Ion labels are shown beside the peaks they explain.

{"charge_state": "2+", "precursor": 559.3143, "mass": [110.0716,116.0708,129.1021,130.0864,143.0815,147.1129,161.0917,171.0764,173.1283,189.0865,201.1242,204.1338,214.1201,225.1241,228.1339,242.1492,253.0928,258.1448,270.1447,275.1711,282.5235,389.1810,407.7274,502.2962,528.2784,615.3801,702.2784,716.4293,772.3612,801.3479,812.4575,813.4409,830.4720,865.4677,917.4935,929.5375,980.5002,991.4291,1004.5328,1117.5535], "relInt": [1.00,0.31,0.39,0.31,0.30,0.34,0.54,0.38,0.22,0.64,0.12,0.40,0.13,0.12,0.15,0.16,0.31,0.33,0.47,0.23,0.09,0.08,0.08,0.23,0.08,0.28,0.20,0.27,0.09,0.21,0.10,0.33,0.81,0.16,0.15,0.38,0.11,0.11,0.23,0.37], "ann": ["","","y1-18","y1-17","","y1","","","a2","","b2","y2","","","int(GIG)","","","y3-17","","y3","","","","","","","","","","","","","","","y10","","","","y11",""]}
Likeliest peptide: ISNGIGTVTAGK - strong
Modifications: none | Formula: C47H84N14O17 | Theoretical neutral mass: 1116.6139 Da | Precursor mass error: +0.1 ppm | Intensity explained: 26% | Backbone bonds with an ion: 5 of 11 | Neutral mass: 1116.614 Da | Stretches of unproven order: N3-T9
Looks chimeric with: STVNTINIQK (2+), giving 189.0865 -> b2, 502.2962 -> y4, 615.3801 -> y5, 716.4293 -> y6, 830.4720 -> y7, 929.5375 -> y8

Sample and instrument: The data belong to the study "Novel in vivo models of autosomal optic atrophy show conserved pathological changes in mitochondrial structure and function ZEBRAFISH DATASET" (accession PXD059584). Sample from Danio rerio. Recorded for this sample: material: larval heads. The digest was prepared with trypsin. Mass spectrometer used: Q Exactive. These are deconvoluted peaks, so an ion of higher charge, the precursor included, can appear at its 1+ m/z.